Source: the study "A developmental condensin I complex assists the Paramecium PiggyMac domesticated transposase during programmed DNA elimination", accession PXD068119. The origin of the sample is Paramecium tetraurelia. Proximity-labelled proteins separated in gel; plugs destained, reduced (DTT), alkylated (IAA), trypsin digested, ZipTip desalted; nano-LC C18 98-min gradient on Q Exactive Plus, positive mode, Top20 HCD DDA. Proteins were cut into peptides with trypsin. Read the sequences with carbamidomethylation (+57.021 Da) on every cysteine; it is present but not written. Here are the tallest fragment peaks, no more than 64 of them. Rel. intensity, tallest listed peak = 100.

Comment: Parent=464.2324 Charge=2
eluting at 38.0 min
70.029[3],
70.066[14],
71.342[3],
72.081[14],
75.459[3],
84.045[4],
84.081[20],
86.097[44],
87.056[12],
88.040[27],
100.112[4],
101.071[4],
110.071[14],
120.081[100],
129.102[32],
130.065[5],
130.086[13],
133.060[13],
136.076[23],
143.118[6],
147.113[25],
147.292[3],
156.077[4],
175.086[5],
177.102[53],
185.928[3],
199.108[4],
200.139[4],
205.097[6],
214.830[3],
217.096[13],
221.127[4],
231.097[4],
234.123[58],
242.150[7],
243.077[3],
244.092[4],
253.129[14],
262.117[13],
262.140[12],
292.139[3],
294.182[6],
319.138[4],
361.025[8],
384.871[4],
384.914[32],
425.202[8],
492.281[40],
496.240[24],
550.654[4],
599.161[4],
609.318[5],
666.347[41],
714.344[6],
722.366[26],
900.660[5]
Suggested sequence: NFGLAYDK (confident)
Chemical formula: C43H62N10O13
Precursor mass error: +0.5 ppm
Matched intensity: 64%
Backbone bonds with an ion: 6 of 7
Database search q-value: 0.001
Measured neutral mass: 926.450 Da
Order taken from the database: N1-F2
Peak assignments:
- 84.081: Imm-K-NH3
- 86.097: Imm-L/I
- 87.056: a1
- 88.040: Imm-D
- 120.081: Imm-F
- 129.102: y1-H2O
- 130.086: y1-NH3
- 136.076: Imm-Y
- 147.113: y1
- 177.102: int FG-CO
- 205.097: int FG
- 234.123: a2
- 242.150: int GLA
- 262.117: b2
- 262.140: y2
- 319.138: b3
- 425.202: y3
- 496.240: y4
- 609.318: y5
- 666.347: y6